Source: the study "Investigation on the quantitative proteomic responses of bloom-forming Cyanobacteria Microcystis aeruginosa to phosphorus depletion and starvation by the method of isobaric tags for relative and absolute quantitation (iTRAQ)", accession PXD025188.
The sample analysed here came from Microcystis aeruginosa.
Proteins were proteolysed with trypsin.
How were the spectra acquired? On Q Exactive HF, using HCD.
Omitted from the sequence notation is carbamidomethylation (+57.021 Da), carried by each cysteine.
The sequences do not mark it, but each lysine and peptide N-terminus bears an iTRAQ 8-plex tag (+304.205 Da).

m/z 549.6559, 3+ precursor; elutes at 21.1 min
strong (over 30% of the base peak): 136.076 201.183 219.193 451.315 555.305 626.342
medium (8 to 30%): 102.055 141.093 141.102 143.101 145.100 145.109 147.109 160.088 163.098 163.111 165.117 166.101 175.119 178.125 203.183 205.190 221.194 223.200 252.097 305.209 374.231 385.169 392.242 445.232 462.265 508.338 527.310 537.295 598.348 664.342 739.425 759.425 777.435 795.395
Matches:
#1 SYAIIETGGK [99%]
Modifications: only the fixed ones | Elemental formula: C60[13C]14H123N17[15N]2O22 | Share of listed intensity explained: 45% | Cleavages seen: 6 of 9 | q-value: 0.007 | Protein's organism: Microcystis aeruginosa
Ions assigned: E immonium = 102.055 | Y immonium = 136.076 | cleaved tag = 305.209 | b1 = 392.242 | y1 = 451.315 | y2 = 508.338 | a2 = 527.310 | b2-H2O = 537.295 | b2 = 555.305 | a3 = 598.348 | b3 = 626.342 | b4 = 739.425 | y5-H2O = 777.435